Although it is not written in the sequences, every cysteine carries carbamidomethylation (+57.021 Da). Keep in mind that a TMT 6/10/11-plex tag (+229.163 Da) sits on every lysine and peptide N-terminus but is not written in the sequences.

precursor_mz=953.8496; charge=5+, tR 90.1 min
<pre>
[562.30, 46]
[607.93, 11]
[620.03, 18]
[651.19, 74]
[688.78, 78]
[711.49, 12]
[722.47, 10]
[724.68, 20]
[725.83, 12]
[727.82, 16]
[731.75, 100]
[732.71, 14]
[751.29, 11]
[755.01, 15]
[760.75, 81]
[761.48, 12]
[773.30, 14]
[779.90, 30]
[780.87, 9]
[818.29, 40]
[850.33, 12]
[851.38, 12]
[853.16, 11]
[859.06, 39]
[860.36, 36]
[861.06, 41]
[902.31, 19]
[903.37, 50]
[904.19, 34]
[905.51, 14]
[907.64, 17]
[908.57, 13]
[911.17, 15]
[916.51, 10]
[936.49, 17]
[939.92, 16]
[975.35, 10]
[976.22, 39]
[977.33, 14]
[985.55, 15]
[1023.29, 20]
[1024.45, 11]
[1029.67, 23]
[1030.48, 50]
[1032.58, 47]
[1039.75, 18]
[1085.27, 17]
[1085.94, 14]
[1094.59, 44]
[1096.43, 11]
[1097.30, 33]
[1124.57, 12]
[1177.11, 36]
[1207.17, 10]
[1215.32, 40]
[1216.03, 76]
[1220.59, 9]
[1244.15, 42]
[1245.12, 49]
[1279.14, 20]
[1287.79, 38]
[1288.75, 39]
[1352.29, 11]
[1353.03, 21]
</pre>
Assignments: 562.30 [y8^2 or b6^2], 620.03 [y9^2], 724.68 [b9^2], 727.82 [y11^2], 859.06 [y21^3], 907.64 [y14^2], 911.17 [b12^2], 985.55 [b5], 1029.67 [y16^2], 1220.59 [y9-H2O], 1244.15 [y20^2], 1287.79 [y21^2], 1352.29 [y22^2]
Rank 1: LKDLGHPVEEEDELESGDQEDEDDESEDPGKDLDHI (confidence 90%)
PTMs: only the fixed ones
Precursor error: -0.5 ppm
Bond coverage: 10 of 35
Neutral mass: 4764.212 Da

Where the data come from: Species sampled: Homo sapiens. Sample details: fraction: 17. Protease: trypsin. Peptides were fragmented with CID and the spectra were recorded on Orbitrap Fusion Lumos. Fragment m/z values are accurate only to about 0.5.